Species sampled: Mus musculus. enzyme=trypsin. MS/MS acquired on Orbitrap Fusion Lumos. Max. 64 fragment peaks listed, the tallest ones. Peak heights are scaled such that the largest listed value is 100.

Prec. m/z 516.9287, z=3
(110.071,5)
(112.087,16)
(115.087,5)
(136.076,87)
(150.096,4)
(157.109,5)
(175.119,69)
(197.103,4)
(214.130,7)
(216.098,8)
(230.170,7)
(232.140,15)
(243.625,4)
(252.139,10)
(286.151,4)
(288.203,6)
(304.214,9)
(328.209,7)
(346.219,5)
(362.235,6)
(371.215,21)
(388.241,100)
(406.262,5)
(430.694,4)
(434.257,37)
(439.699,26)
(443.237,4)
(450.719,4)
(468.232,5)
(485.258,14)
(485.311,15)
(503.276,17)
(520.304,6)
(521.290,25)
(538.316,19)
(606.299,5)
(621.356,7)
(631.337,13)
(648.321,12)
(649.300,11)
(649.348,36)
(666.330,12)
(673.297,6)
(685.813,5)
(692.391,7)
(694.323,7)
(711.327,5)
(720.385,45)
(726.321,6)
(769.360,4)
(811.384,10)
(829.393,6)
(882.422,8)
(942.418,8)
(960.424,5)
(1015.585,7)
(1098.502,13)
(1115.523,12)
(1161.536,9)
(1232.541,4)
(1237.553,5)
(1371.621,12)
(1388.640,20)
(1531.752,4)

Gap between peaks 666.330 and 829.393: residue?
That is a gap of 163.063, so it matches tyrosine (Y) (residue mass 163.063).

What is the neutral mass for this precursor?
First m/z − 1.00728, then × 3: 1547.764 Da.

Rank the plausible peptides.
[TMTpro]-ESQAYYDGRR
Certainty: 99%
Other candidates: none

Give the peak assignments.
R-NH3 immonium at 112.087, Y immonium at 136.076, y1-H2O at 157.109, y1 at 175.119, int GR at 214.130, int SQ at 216.098, y4-NH3++ at 243.625, y4++ at 252.139, y3-NH3 at 371.215, y3 at 388.241, a1 at 406.262, b1 at 434.257, y7++ at 450.719, y4-H2O at 485.258, b2 at 521.290, a3 at 621.356, b3-H2O at 631.337, y5-H2O at 648.321, y5-NH3 at 649.300, b3 at 649.348, y5 at 666.330, a4 at 692.391, b4 at 720.385, y6-H2O at 811.384, y6 at 829.393, y7-H2O at 882.422, y9-NH3 at 1098.502, y9 at 1115.523, b7 at 1161.536

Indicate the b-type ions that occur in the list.
b1, b2, b3, b4 and b7.

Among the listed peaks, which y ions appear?
y1, y3, y4, y5, y6, y7 and y9.

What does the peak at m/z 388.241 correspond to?
Ion y3 is the peak at m/z 388.241: the last 3 residues (GRR), charge 1+.